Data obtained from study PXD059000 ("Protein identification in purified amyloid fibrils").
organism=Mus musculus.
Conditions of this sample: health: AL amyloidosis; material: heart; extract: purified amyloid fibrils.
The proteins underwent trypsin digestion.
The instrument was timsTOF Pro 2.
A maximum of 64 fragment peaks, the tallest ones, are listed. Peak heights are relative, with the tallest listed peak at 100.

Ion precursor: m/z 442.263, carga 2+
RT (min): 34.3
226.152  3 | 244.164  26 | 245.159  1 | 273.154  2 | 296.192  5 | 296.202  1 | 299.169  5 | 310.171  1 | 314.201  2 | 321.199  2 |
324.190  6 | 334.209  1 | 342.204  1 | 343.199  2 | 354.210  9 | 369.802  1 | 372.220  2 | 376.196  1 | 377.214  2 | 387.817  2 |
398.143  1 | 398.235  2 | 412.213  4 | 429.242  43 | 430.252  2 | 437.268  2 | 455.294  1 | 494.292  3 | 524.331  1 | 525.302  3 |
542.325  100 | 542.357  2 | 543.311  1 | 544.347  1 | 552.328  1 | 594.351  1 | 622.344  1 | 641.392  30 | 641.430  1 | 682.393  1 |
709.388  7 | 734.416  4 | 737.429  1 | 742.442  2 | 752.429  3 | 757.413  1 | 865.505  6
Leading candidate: (fo)-LTVLGQPK, 0.85
PTMs: formylation on the N-terminus; Molecular formula: C40H70N10O12; Intensity explained: 82%; Bond coverage: 6 of 7; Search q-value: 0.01
Ions assigned:
226.152	y2-H2O
244.164	y2
299.169	LGQ internal
314.201	a3
321.199	y6^2
324.190	b3-H2O
342.204	b3
354.210	y3-H2O
372.220	y3
398.235	VLGQ internal
412.213	y4-NH3
429.242	y4
437.268	b4-H2O
494.292	b5-H2O
525.302	y5-NH3
542.325	y5
622.344	b6-H2O
641.392	y6
742.442	y7